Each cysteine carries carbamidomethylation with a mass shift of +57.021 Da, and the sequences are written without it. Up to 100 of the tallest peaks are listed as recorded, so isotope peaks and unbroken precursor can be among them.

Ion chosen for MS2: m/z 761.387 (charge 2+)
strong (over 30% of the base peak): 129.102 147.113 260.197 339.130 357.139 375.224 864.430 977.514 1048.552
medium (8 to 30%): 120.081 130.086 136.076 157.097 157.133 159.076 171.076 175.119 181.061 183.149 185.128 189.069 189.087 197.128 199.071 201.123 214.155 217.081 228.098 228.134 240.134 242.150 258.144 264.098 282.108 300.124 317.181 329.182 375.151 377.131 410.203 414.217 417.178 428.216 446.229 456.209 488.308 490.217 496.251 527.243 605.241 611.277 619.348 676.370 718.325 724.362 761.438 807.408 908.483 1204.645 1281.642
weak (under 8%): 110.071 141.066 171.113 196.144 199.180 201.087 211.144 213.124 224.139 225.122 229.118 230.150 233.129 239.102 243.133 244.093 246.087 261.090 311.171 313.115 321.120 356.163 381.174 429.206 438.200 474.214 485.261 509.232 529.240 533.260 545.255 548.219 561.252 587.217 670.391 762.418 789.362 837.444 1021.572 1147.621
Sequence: ESTGVAIGMGMIDLK - 99%
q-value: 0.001
Measured neutral mass: 1520.759 Da
Order not fixed by the main ion series: E1-S2
Annotation: y_1-H2O 129.102, y_1-NH3 130.086, TG-H2O internal 141.066, y_1 147.113, GV internal 157.097, AI-CO internal 157.133, TG internal 159.076, VA internal 171.113, AI internal 185.128, GM internal 189.069, a_2 189.087, b_2-H2O 199.071, ID-CO internal 201.123, b_2 217.081, GVA internal 228.134, ID internal 229.118, TGV-H2O internal 240.134, AIG internal 242.150, TGV internal 258.144, y_2 260.197, TGVA internal 329.182, b_4-H2O 357.139, b_4 375.151, y_3 375.224, GMGM internal 377.131, GMID internal 417.178, b_5-H2O 456.209, b_5 474.214, y_4 488.308, b_6-H2O 527.243, b_6 545.255, y_5 619.348, y_6 676.370, y_7 807.408, y_8 864.430, y_9 977.514, y_10 1048.552, y_11 1147.621, y_12 1204.645

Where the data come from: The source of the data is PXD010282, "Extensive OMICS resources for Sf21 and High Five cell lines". Species in the dataset: Spodoptera frugiperda and Trichoplusia ni. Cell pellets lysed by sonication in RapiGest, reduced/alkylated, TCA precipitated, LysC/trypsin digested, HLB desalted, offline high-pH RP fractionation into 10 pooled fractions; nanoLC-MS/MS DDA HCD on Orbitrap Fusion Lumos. For digestion, trypsin was used. The peak lists were processed by MaxQuant, which moves fragments of known charge to their 1+ m/z.